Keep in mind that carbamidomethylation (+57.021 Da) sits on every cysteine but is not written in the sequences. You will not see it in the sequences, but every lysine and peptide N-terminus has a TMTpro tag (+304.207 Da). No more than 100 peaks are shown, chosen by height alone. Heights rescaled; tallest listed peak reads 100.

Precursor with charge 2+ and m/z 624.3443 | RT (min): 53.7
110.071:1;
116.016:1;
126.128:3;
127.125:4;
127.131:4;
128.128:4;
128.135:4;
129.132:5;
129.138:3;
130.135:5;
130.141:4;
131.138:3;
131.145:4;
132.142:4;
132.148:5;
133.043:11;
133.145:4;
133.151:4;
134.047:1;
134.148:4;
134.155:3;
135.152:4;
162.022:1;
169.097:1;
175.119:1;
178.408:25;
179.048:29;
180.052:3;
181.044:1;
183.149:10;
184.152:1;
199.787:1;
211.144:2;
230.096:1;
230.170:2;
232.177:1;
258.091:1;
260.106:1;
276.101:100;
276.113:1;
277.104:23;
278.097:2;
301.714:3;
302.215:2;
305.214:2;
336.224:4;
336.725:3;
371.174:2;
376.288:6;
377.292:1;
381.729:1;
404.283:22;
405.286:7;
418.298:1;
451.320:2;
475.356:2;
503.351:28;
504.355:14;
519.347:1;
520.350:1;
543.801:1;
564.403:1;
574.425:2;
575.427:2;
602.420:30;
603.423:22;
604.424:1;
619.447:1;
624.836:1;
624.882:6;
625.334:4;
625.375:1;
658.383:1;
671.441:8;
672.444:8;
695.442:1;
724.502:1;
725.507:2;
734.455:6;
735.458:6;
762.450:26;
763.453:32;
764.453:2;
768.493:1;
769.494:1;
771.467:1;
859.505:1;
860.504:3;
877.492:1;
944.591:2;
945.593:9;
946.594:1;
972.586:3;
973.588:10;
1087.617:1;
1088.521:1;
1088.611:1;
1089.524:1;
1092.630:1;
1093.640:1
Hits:
- VVVCPLPC	0.99
Mods: only the fixed ones | Chemical formula: C49[13C]7H95N11[15N]2O14S2 | Calculated monoisotopic mass: 1246.6738 Da | Backbone bonds with an ion: 7 of 7 | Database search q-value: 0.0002 | From protein: Latent-transforming growth factor beta-binding protein 3 (LTBP3, Q9NS15) | Position in protein: 110-117 | Protein's organism: Homo sapiens | Precursor neutral mass: 1246.674 Da | Cleavage: one end was not made by the enzyme
Peak annotations: y2 = 276.101, b3 = 602.420, y1 = 179.048, b2 = 503.351, b4 = 762.450, y2 isotope = 277.104, b3 isotope = 603.423, b1 = 404.283, b2 isotope = 504.355, C(cam) immonium = 133.043, PL-CO internal = 183.149, b1 isotope = 405.286, a1 = 376.288, a4 = 734.455, reporter = 129.132, reporter = 130.135, reporter = 132.148, reporter = 130.141, reporter = 127.131, reporter = 128.135, reporter = 135.152, reporter = 132.142, reporter = 133.151, reporter = 133.145, reporter = 134.148, reporter = 131.145, reporter = 128.128, reporter = 127.125, reporter = 129.138, reporter = 131.138, reporter = 134.155, y1 isotope = 180.052, reporter = 126.128, b6 = 972.586, tag ion = 305.214, a3 = 574.425, a6 = 944.591, y3-H2O = 371.174, a2 = 475.356, a3 isotope = 575.427, PL internal = 211.144, PL-CO internal isotope = 184.152, a1 isotope = 377.292, b5 = 859.505, C(cam) immonium isotope = 134.047, y2-H2O = 258.091, VC internal = 260.106, b3 2nd isotope = 604.424

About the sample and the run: Origin (species): Homo sapiens. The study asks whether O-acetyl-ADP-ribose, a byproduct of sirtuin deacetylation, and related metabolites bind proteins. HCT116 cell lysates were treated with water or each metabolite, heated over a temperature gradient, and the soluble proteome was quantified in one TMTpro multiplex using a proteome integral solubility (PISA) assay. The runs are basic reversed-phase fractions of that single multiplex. Sample details: strain: HCT116; material: cell lysate; extract: soluble fraction after 48-58 °C heat gradient; multiplexed treatments: water control, O-acetyl-ADP-ribose, ADP-ribose, nicotinamide, NAD, AMP (1 mM each). The digestion used trypsin. The fragmentation method was HCD, and the measurements were made on Orbitrap Fusion Lumos.